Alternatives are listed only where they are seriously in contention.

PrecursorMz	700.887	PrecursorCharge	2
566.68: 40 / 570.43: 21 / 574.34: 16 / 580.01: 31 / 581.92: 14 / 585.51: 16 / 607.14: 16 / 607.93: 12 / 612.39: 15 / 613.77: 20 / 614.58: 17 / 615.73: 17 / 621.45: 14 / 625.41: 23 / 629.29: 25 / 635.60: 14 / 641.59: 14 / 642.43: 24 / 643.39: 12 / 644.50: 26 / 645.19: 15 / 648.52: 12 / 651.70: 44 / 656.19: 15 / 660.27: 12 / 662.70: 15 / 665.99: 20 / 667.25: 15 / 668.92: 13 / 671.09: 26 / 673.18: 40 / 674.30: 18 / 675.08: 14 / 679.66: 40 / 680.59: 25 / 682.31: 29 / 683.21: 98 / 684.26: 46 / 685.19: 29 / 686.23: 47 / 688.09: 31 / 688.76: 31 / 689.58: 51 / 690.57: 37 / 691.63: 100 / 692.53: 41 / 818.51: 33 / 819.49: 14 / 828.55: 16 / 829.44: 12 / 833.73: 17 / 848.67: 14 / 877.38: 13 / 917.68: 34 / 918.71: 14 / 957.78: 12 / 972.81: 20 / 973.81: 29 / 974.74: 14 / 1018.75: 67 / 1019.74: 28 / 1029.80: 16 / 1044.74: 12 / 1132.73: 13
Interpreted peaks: 574.34: y_5; 689.58: y_6 +D; 818.51: y_7 +E; 917.68: y_8 +V; 1018.75: y_9 +T; 566.68: y_10²⁺ +I; 1029.80: b_10; 819.49: y_7 isotope; 918.71: y_8 isotope; 1019.74: y_9 isotope
First choice: IGVITVEDSDKPK, very high
Monoisotopic mass: 1399.7559 Da; Matched intensity: 19%; Cleavages seen: 7 of 12; Protein match: alpha,alpha-trehalose-phosphate synthase (UDP-forming) (TPS4, D8T0H9); Residues: 472-484; Stretches of unproven order: I1-V3, S9-D10, K11-K13

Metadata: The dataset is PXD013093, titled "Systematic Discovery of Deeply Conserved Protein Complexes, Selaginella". The analysed material came from Selaginella moellendorffii. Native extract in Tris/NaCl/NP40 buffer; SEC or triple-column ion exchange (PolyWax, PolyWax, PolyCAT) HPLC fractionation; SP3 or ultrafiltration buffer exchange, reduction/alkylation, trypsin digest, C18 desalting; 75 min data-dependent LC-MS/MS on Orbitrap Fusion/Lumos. Recorded for this sample: run type: fraction series; material: green tissue; extract: native protein extract, size exclusion chromatography; fraction: SEC fraction 06. Digestion: trypsin. Mass spectrometer: Orbitrap Fusion Lumos. Fragments were measured at unit resolution, so match them within 0.5 m/z.